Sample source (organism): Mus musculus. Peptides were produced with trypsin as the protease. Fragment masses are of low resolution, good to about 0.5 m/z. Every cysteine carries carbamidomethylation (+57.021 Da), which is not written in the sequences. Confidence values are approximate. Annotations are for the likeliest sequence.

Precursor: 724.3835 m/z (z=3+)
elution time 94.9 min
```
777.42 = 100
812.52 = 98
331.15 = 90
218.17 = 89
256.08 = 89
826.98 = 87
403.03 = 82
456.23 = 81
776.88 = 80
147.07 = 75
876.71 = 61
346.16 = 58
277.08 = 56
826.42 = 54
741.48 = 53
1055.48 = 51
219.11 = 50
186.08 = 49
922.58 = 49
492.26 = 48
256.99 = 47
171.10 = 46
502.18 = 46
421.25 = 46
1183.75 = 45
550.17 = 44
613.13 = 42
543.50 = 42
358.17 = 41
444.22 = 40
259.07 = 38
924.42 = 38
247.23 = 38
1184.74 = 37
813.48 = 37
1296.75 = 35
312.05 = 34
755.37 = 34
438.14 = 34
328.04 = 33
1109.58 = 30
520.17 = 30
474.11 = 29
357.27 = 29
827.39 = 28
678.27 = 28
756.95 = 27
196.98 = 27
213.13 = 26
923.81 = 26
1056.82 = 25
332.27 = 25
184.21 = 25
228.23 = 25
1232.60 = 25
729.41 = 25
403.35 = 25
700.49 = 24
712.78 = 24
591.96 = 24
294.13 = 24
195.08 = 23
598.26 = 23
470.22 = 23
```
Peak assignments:
m/z 147.07: y1
m/z 218.17: y2
m/z 331.15: y3
m/z 444.22: y4
m/z 543.50: y5
m/z 755.37: y7
m/z 812.52: y8
m/z 1055.48: y10
m/z 1183.75: y11
m/z 1296.75: y12
m/z 712.78: y13(2+)
m/z 741.48: y14(2+)
m/z 777.42: y15(2+)
m/z 826.42: y16(2+)
m/z 421.25: b4
m/z 520.17: b5
m/z 438.14: b9(2+)
m/z 729.41: b8-H2O
m/z 813.48: y8 13C
m/z 1184.74: y11 13C
Possible identities: {"GSEM[Oxidation]VVAGKLQDQGPDVLLAK": "secure"}
Formula: C93H159N25O32S | Error: -0.8 ppm | Bond coverage: 15 of 20 | Protein: Inter alpha-trypsin inhibitor, heavy chain 4 (Itih4, A6X935) | Species: Mus musculus